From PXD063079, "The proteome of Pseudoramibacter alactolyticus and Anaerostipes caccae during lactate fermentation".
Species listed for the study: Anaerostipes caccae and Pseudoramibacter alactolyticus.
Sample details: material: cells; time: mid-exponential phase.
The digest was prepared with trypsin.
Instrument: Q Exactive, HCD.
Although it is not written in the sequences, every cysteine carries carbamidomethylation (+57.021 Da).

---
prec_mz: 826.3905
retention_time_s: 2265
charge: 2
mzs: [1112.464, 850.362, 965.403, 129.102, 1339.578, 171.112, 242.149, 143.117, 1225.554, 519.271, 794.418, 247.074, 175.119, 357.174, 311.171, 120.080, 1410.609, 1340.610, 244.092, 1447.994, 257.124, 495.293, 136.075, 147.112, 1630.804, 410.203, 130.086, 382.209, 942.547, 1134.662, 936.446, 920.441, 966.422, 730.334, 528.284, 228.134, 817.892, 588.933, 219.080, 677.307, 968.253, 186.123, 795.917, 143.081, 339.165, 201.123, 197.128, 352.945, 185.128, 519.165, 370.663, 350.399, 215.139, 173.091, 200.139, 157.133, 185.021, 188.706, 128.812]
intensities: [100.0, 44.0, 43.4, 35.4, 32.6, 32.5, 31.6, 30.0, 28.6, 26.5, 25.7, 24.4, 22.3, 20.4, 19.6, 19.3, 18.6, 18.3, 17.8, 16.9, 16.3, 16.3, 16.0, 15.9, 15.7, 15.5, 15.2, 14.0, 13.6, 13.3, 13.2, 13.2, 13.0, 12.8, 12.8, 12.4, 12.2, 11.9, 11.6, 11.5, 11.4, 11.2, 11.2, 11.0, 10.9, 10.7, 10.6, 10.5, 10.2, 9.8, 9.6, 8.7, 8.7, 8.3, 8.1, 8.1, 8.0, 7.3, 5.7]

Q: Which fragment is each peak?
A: 175.119 = y_1; 519.271 = y_4; 850.362 = y_7; 965.403 = y_8; 1112.464 = y_9; 1225.554 = y_10; 1339.578 = y_11; 1410.609 = y_12; 171.112 = b_2; 242.149 = b_3; 410.203 = b_5-NH3; 143.117 = a_2; 817.892 = precursor-NH3++; 143.081 = int AA; 200.139 = int NL-CO; 228.134 = int NL; 257.124 = int AAN; 120.080 = immonium F

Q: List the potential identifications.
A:
1. AVAANLFDSEDNMVR 0.99